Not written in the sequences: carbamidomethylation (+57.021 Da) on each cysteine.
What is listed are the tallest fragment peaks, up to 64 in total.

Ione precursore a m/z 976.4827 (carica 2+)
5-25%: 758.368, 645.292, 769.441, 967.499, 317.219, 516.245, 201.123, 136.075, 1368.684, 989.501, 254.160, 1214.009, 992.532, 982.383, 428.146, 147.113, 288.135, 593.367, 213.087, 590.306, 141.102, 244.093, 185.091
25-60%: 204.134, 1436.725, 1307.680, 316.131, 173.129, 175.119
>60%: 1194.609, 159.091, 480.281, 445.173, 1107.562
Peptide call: SVWE(me)EISDGNEVIYLGK
Match confidence: 55%
Assignments:
* 136.075 = immonium Y
* 147.113 = y1
* 159.091 = immonium W
* 173.129 = IS-CO internal
* 201.123 = IS internal
* 204.134 = y2
* 244.093 = NE internal
* 317.219 = y3
* 480.281 = y4
* 516.245 = b4
* 593.367 = y5
* 645.292 = b5
* 758.368 = b6
* 967.499 = precursor-H2O^2
* 992.532 = y9
* 1107.562 = y10
* 1194.609 = y11
* 1307.680 = y12
* 1436.725 = y13

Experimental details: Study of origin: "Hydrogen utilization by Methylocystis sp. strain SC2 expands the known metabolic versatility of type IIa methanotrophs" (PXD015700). Sample origin: Methylocystis hydrogenophila. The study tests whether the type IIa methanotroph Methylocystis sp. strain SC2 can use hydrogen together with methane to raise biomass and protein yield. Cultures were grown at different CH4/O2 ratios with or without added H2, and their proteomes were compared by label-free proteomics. Conditions of this sample: strain: SC2; material: cells. Digestion: trypsin. Mass spectrometer: Q Exactive.